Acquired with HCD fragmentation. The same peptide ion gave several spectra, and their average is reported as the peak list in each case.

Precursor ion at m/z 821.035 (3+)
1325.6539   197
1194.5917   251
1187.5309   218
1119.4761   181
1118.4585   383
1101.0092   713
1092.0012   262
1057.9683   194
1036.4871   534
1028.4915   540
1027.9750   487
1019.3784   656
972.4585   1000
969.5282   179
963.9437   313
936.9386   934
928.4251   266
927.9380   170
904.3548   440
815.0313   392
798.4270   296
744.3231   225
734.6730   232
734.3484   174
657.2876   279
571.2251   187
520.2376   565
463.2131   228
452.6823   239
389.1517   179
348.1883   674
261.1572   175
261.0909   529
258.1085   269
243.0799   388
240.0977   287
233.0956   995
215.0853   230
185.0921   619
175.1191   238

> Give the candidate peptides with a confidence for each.
1. EMEQAGLRPSLMVDC(cam)SHGN(deam)SNK: 0.98

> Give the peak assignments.
m/z 185.0921: int. PS
m/z 233.0956: a2
m/z 240.0977: int. EQ-18
m/z 243.0799: b2-18
m/z 258.1085: int. EQ
m/z 261.0909: b2
m/z 261.1572: y2
m/z 348.1883: y3
m/z 389.1517: int. MEQ
m/z 452.6823: y8^2
m/z 463.2131: y4
m/z 520.2376: y5
m/z 571.2251: b5-18
m/z 657.2876: y6
m/z 734.3484: y20^3
m/z 734.6730: y20^3 iso1
m/z 744.3231: y7
m/z 815.0313: prec-18^3
m/z 904.3548: y8
m/z 927.9380: y17-18^2
m/z 928.4251: y17-17^2
m/z 936.9386: y17^2
m/z 963.9437: y18-17^2
m/z 972.4585: y18^2
m/z 1019.3784: y9
m/z 1027.9750: y19-17^2
m/z 1028.4915: y19-17^2 iso1
m/z 1036.4871: y19^2
m/z 1118.4585: y10
m/z 1119.4761: y10 iso1
m/z 1194.5917: b11-18
m/z 1325.6539: b12-18